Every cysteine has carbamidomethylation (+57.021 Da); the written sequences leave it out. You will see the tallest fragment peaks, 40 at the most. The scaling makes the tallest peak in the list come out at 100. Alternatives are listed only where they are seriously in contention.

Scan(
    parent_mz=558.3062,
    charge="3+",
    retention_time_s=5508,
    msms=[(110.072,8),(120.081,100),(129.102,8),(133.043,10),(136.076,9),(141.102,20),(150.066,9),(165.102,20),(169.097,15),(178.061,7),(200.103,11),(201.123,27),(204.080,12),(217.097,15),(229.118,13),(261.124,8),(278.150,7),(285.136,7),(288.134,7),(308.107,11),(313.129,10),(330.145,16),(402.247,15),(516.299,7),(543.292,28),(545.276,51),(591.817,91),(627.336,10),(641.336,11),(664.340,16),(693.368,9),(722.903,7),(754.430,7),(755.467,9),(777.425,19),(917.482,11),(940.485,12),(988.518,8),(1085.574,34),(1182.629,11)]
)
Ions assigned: 402.247 y4+; 693.368 y6+; 516.299 y9++; 722.903 y13++; 229.118 b2+; 627.336 b11-H2O++; 201.123 a2+; 136.076 Y immonium
Top candidate: DLAVENPIKYQGLGR
Est. probability: 90%
Elemental formula: C74H121N21O23; Theoretical neutral mass: 1671.8944 Da; Intensity explained: 14%; Bond coverage: 4 of 14; From protein: Mitochondrial chaperone BCS1 (Bcs1l, Q9CZP5); Residues: 292-306; Neutral mass: 1671.897 Da

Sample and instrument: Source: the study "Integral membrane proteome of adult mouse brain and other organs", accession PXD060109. Organism(s): Mus musculus. Experimental condition: genotype: wild type; material: heart; extract: integral membrane fraction (carbonate-extracted); time: adult. Peptides were produced with trypsin as the protease.